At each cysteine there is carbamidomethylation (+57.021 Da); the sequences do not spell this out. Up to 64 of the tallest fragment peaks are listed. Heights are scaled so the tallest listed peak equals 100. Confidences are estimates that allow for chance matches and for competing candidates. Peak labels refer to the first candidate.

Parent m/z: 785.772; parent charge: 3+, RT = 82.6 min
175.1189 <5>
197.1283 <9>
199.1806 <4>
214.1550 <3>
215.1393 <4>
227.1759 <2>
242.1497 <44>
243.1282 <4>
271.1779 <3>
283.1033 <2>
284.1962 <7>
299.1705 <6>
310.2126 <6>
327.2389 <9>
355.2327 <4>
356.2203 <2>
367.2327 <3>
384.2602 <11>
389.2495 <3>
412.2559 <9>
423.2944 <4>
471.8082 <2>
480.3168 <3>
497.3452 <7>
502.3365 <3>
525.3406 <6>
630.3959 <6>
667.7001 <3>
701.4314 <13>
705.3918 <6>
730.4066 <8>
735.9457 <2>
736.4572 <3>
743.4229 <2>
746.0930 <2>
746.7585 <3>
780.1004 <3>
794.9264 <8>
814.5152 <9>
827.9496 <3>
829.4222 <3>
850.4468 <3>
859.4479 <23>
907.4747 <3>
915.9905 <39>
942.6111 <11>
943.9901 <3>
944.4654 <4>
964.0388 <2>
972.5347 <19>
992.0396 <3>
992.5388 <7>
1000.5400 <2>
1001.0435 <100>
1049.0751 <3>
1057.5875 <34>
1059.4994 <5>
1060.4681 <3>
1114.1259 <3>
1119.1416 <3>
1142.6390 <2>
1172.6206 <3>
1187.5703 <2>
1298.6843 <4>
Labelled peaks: y17^2+ 1001.0435, b3 242.1497, y15^2+ 915.9905, y18^2+ 1057.5875, y14^2+ 859.4479, y16^2+ 972.5347, y6 701.4314, a5 384.2602, y8 942.6111, b5 412.2559, y7 814.5152, a4 327.2389, internal-IT-H2O 197.1283, y12^2+ 730.4066, y13^2+ 794.9264, y17-NH3^2+ 992.5388, internal-GLL 284.1962, a6 497.3452, y5 630.3959, b6 525.3406, y18^3+ 705.3918, y1 175.1189, internal-LL-CO 199.1806, b4 355.2327, b12 1298.6843, internal-IT 215.1393, y14-H2O^2+ 850.4468, y4 502.3365, y3 389.2495, y17-H2O^2+ 992.0396, y19^2+ 1114.1259, y18-NH3^2+ 1049.0751, a3 214.1550, precursor-NH3^3+ 780.1004, b15^2+ 827.9496, y15-NH3^2+ 907.4747, internal-LL 227.1759, internal-LLE 356.2203, y20^2+ 1142.6390, y8^2+ 471.8082
Top candidate: AGLLGLLEEMRDDKLAQLITR
Confidence: 0.99
PTMs: none
Theoretical neutral mass: 2354.2992 Da
Explained intensity: 85%
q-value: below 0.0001
Neutral mass: 2354.294 Da
Residues the ladder does not order: M10-D12, I19-T20

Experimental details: Species: Mus musculus. Protease for the digest: trypsin. The instrument was Q Exactive HF, and the fragmentation method was HCD.